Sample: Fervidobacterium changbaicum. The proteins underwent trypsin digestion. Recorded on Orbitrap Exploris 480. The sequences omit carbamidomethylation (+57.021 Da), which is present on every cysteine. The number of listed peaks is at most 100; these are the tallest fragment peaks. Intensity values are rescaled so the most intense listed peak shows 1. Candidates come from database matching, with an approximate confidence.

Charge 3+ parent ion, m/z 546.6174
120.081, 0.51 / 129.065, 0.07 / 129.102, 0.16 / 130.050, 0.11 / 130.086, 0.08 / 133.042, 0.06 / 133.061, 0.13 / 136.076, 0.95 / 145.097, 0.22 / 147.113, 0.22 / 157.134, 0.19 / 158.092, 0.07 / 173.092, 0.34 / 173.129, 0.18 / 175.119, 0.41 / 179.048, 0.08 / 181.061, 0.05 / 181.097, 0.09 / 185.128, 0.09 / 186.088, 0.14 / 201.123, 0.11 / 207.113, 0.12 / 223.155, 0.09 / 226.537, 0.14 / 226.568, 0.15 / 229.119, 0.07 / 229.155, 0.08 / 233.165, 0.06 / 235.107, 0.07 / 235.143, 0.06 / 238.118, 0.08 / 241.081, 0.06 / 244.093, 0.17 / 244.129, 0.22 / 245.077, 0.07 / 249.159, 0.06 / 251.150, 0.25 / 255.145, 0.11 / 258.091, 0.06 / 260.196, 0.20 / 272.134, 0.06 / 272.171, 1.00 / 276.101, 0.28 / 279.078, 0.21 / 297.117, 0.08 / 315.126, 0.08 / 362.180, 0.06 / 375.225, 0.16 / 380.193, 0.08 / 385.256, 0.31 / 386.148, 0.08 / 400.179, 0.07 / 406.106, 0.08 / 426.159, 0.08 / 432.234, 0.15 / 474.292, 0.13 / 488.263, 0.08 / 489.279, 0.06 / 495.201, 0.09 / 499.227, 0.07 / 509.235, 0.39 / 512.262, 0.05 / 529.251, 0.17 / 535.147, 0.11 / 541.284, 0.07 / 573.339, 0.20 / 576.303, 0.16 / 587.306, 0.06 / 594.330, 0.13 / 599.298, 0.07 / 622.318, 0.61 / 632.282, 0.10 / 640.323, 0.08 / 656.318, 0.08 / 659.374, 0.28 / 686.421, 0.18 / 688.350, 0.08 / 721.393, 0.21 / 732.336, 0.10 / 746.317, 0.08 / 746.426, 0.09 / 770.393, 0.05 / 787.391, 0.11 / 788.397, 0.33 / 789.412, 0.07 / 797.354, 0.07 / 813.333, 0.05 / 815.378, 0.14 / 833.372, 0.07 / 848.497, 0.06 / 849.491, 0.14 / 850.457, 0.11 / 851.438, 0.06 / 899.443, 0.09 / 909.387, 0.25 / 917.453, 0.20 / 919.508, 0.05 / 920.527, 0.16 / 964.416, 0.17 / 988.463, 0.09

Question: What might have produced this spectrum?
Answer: HLEELVEEGQVDIK
Probability: 0.99

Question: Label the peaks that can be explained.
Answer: 147.113: y_1, 260.196: y_2, 375.225: y_3, 474.292: y_4, 659.374: y_6, 917.453: y_8, 251.150: b_2, 380.193: b_3, 509.235: b_4, 622.318: b_5, 721.393: b_6, 129.102: y_1-H2O, 130.086: y_1-NH3, 899.443: y_8-H2O, 362.180: b_3-H2O, 223.155: a_2

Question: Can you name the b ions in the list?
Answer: b2, b3, b4, b5 and b6.

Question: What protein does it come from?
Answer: beta-glucosidase (CBS1_03500, A0ABX5QRK7), residues 306 to 319.